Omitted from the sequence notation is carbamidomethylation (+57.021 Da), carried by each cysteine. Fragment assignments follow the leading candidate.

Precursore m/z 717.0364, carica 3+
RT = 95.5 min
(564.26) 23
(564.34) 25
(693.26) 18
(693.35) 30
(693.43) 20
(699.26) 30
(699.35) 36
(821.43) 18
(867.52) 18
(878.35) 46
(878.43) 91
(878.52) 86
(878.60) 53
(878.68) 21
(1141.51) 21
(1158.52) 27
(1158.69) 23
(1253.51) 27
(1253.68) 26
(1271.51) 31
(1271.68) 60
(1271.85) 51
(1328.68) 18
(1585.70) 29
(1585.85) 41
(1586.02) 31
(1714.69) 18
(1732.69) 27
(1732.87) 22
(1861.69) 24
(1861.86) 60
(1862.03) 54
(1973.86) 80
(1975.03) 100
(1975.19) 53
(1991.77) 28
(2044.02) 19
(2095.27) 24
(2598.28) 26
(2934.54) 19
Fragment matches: 564.34 -> y4, 693.35 -> y5, 821.43 -> y6, 878.43 -> y7, 1141.51 -> b11-NH3, 1158.52 -> b11, 1253.68 -> b12-H2O, 1271.68 -> b12, 1328.68 -> b13, 1585.85 -> b15, 1732.69 -> b16, 1861.86 -> b17, 1975.19 -> b18
ID: NKAPTIFEAGELGQEFEIR [probable]
PTMs: none | Share of listed intensity explained: 34% | Stretches of unproven order: N1-E11

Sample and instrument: Species listed for the study: Mycoplasmoides genitalium G37 and Mycoplasma mycoides subsp. capri str. GM12. Recorded for this sample: strain: JCVI-Syn3A; material: membrane-enriched cell fraction; genotype: synthetic minimal genome; medium: SP4 medium with 3 mg/mL maltose; time: stationary phase; extract: trypsin/Lys-C digest, C18 cleanup. The peptides come from proteins digested with trypsin. For these measurements the instrument was LTQ Orbitrap Velos Pro. Expect fragment mass errors of up to 0.5 m/z.